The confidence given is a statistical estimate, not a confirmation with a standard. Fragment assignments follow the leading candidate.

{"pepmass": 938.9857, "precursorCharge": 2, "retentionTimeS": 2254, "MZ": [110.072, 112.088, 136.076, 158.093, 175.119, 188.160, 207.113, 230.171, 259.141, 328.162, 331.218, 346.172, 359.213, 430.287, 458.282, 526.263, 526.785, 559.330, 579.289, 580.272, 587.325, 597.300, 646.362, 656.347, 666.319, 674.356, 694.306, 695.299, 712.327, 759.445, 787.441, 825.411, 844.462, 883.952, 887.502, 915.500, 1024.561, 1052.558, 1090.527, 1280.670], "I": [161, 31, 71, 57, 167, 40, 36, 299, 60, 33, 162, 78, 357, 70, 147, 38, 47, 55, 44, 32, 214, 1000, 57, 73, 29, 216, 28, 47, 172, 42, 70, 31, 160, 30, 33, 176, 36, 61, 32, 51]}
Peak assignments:
| m/z | ion |
|---|---|
| 175.119 | y1 |
| 526.263 | y4 |
| 597.300 | y5 |
| 712.327 | y6 |
| 825.411 | y7 |
| 1090.527 | y10 |
| 359.213 | b1 |
| 458.282 | b2 |
| 587.325 | b3 |
| 674.356 | b4 |
| 787.441 | b5 |
| 844.462 | b6 |
| 915.500 | b7 |
| 1052.558 | b8 |
| 526.785 | b8++ |
| 1280.670 | b10 |
| 158.093 | y1-NH3 |
| 259.141 | y2-NH3 |
| 346.172 | y3-NH3 |
| 579.289 | y5-H2O |
| 580.272 | y5-NH3 |
| 695.299 | y6-NH3 |
| 656.347 | b4-H2O |
| 331.218 | a1 |
| 430.287 | a2 |
| 559.330 | a3 |
| 646.362 | a4 |
| 759.445 | a5 |
| 887.502 | a7 |
| 1024.561 | a8 |
| 110.072 | immonium H |
| 112.088 | immonium R-NH3 |
| 136.076 | immonium Y |
| 230.171 | intact tag |
Best match: (tmt)-EVESIGAHLN(deam)AYSTR, probability 99%
Chemical formula: C78[13C]4H130N21[15N]O28 | Calculated mass: 1875.9529 Da | Matched intensity: 96% | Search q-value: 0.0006 | Organism: Mus musculus | Measured neutral mass: 1875.957 Da | Residues the ladder does not order: Y12-T14

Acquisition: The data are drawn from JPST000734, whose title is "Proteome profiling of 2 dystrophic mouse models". The sample under study is from Mus musculus. Experimental condition: strain: C57BL/6 background; material: tibialis anterior muscle; health: mixed: healthy and Duchenne muscular dystrophy models; time: 16 weeks of age; multiplexed genotypes: wild type, mdx, mdx52 (3 mice each); fraction: IEF fraction 46. The protease used was trypsin. Run on Q Exactive, fragmented with HCD.